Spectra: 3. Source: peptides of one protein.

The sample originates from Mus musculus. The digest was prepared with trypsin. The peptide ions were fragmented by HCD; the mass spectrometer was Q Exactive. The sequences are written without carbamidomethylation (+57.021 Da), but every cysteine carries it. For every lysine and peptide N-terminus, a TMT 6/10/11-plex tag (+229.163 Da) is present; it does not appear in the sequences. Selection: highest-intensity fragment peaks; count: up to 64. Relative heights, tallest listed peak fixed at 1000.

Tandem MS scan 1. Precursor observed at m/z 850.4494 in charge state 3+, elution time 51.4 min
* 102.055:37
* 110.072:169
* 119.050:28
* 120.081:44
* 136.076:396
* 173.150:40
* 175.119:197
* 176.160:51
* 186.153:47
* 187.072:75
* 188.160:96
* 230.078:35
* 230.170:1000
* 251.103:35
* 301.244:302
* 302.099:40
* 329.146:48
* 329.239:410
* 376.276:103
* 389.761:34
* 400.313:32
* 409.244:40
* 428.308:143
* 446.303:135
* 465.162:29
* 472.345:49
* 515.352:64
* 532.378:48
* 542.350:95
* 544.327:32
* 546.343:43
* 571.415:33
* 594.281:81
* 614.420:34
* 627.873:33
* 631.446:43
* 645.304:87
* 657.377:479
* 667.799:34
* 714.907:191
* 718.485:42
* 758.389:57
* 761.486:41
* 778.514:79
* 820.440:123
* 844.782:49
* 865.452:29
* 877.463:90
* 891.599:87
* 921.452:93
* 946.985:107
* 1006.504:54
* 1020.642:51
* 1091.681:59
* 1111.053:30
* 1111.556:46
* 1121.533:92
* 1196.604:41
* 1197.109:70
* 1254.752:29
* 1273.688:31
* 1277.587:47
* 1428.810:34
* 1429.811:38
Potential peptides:
#1 VVNDYGEDSSYAELFVKGV (confidence 0.99)
Peak annotations:
ion	m/z
intact tag	230.170
b4	657.377
b1	329.239
immonium Y	136.076
a1	301.244
y11++	714.907
b2	428.308
y6++	446.303
b5	820.440
y15++	946.985
b3	542.350
b8	1121.533
b6	877.463
y6	891.599
y5	778.514
int(GE)	187.072
y3-NH3	515.352
y8	1091.681
b7	1006.504
y7	1020.642
p-NH3+++	844.782
y3	532.378
int(VND)	329.146
b10-H2O	1277.587
y18++ iso1	1111.556
immonium F	120.081
y8++	546.343
y4	631.446
y5-NH3	761.486
int(GED)	302.099
y11 iso1	1429.811
immonium E	102.055
int(SY)	251.103
int(ND)	230.078
y4-NH3	614.420
y5++	389.761
y11	1428.810
y9++	627.873
a2	400.313
y18++	1111.053
y9	1254.752
y14++	865.452
int(DYGE)	465.162

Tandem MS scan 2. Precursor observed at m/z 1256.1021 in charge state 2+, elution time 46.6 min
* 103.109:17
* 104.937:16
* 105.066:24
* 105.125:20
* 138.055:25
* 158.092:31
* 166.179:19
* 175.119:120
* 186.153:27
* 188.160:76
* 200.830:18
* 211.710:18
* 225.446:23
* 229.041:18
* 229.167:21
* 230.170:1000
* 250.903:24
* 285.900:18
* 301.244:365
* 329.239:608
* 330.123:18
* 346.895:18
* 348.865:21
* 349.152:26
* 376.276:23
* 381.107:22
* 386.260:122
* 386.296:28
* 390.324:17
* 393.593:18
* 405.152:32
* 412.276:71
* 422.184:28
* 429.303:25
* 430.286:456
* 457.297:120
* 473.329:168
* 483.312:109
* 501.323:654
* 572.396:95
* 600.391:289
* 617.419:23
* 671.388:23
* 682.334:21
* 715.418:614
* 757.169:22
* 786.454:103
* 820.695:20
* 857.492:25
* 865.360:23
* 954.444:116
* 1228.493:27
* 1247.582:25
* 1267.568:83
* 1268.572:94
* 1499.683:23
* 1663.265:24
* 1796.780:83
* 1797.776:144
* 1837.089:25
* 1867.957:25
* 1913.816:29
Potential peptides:
#1 VTAVN[+0.9840]AAGNSEPSEASNFISCR (confidence 0.99)
Peak annotations:
ion	m/z
intact tag	230.170
b3	501.323
b5	715.418
b1	329.239
b2	430.286
a1	301.244
b4	600.391
a3	473.329
y17 iso1	1797.776
y1	175.119
y8	954.444
b3-H2O	483.312
b6	786.454
a4	572.396
y11 iso1	1268.572
y17	1796.780
y11	1267.568
b2-H2O	412.276
y3-NH3	405.152
y1-NH3	158.092
y3	422.184
int(SNF)	349.152
p-NH3++	1247.582
b7	857.492
y5	682.334

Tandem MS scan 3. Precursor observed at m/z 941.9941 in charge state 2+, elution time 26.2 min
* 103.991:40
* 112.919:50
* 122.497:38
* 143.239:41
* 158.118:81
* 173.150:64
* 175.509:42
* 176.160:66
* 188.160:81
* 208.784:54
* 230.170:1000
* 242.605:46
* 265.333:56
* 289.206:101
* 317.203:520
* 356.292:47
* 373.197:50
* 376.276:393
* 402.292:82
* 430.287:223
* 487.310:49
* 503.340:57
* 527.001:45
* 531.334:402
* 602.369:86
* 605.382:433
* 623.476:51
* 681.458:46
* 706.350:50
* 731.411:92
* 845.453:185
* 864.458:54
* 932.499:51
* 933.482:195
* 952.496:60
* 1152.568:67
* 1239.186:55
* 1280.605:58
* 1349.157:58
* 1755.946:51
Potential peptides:
#1 SLTAENSSGSDTQK (confidence 0.99)
Peak annotations:
ion	m/z
intact tag	230.170
b1	317.203
y3	605.382
b3	531.334
y1	376.276
b2	430.287
p-NH3++	933.482
b6	845.453
a1	289.206
b5	731.411
b4	602.369
a2	402.292
y9	1152.568
a3	503.340
y6	864.458
b7	932.499
y2-NH3	487.310

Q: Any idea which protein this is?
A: Titin (Ttn, A2ASS6).